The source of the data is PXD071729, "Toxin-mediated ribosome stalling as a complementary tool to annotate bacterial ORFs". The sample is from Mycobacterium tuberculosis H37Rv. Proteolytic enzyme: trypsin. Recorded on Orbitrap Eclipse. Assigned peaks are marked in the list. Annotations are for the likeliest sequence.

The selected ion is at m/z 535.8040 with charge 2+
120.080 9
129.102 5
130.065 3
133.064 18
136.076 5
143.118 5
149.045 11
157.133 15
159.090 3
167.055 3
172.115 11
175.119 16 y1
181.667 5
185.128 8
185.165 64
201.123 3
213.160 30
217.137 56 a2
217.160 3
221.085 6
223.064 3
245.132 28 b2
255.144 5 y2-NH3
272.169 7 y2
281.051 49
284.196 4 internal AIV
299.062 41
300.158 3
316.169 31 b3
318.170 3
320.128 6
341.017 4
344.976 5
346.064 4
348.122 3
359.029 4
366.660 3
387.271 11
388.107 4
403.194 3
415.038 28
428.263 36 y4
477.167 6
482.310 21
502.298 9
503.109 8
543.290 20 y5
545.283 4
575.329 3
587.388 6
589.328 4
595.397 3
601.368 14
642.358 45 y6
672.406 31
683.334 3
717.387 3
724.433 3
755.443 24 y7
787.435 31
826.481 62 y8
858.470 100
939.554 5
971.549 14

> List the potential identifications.
MLAIVDGVPR [high, 99%]